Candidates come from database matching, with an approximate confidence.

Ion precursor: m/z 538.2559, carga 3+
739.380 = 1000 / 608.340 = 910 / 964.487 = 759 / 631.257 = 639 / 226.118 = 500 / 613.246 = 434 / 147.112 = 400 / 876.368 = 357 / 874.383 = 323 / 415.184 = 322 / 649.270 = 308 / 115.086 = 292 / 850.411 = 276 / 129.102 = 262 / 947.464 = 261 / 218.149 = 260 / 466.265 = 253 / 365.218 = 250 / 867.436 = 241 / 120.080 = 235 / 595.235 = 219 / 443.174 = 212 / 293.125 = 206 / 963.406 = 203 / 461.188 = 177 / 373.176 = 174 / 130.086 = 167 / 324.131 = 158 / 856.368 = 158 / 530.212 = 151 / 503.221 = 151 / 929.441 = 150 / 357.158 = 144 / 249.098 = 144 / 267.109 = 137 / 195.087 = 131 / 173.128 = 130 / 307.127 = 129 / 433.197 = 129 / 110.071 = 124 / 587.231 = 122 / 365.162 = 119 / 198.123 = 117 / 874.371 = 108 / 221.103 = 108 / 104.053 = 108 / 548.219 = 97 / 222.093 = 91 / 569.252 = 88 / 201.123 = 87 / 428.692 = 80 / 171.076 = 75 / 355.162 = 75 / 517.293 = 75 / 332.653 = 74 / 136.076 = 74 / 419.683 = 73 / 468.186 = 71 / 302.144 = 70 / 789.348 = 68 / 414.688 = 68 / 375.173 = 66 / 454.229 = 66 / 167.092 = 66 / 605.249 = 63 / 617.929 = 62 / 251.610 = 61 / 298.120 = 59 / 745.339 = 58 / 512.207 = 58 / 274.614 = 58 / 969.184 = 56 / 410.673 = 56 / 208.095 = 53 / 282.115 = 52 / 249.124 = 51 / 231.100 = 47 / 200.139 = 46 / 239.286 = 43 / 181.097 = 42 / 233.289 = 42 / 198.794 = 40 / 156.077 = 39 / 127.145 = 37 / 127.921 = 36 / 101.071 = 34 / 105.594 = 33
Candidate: EHGHSTPQMAATFAK
Reliability: 0.99
Mods: none | Elemental formula: C69H105N21O22S | Calculated mass: 1611.7464 Da | Bond coverage: 12 of 14 | Order not fixed by the main ion series: E1-H2
Marked peaks: imm(Q) 101.07, imm(M) 104.05, imm(H) 110.07, imm(F) 120.08, y1-H2O 129.10, y1-NH3 130.09, y1 147.11, int. HG-CO 167.09, int. HG 195.09, int. PQ-CO 198.12, y2-H2O 200.14, y2-NH3 201.12, y2 218.15, b4-H2O^2+ 222.09, int. PQ 226.12, b4^2+ 231.10, b2-H2O 249.10, int. TF 249.12, b2 267.11, b5^2+ 274.61, b3 324.13, int. PQM 357.16, y3 365.22, b8-H2O^2+ 428.69, a4 433.20, b4-H2O 443.17, b4 461.19, y4 466.27, b9^2+ 503.22, b5-H2O 530.21, b5 548.22, y6 608.34, b6-H2O 631.26, b6 649.27, y7 739.38, y8-NH3 850.41, b8-H2O 856.37, y8 867.44, b8 874.38, y9-NH3 947.46, y9 964.49

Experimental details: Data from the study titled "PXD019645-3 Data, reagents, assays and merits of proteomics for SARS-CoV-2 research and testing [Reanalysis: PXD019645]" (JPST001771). Experimental condition: material: cells. Proteolysis was carried out with trypsin. Instrument of acquisition: Orbitrap Fusion Lumos.